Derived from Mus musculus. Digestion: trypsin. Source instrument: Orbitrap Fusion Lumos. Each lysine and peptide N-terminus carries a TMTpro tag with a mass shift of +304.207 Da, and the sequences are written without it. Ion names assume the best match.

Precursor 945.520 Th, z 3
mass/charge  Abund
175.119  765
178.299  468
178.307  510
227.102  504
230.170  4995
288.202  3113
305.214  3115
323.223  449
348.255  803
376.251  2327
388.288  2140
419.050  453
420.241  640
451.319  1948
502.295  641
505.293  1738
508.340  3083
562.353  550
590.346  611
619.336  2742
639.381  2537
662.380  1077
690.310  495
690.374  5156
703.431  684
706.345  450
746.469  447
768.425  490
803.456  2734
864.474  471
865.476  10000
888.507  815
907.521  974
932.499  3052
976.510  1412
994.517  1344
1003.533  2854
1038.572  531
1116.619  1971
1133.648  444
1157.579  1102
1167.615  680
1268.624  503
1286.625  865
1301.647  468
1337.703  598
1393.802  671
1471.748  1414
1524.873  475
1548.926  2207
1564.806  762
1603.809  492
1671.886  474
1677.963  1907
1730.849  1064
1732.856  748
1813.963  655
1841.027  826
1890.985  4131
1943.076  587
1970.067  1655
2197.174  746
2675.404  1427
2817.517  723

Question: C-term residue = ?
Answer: K (lysine).

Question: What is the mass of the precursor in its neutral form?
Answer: Taking the proton mass 1.00728 off the m/z and then multiplying by 3 gives 2833.538 Da.

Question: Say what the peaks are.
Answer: 451.319 = y1, 508.340 = y2, 639.381 = y3, 768.425 = y4, 865.476 = y5, 994.517 = y6, 1157.579 = y7, 1286.625 = y8, 376.251 = b1, 505.293 = b2, 619.336 = b3, 690.374 = b4, 803.456 = b5, 932.499 = b6, 1003.533 = b7, 1116.619 = b8, 1548.926 = b9, 1677.963 = b10, 1841.027 = b11, 1970.067 = b12, 976.510 = y6-H2O, 1268.624 = y8-H2O, 348.255 = a1, 662.380 = a4, 227.102 = int(EP), 562.353 = int(KE), 746.469 = int(EALK), 305.214 = tag ion

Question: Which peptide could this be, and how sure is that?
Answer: {"AENAIEALKEYEPEMGK": 0.99}

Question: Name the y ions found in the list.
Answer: y1, y2, y3, y4, y5, y6, y7 and y8.

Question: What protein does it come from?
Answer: Sarcoplasmic/endoplasmic reticulum calcium ATPase 1 (Atp2a1, Q8R429), residues 112 to 128 (not unique: other genes encoding it, 1).

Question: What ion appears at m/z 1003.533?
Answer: m/z: 1003.533 | Ion: b7 | Description: the first 7 residues (AENAIEA), charge 1+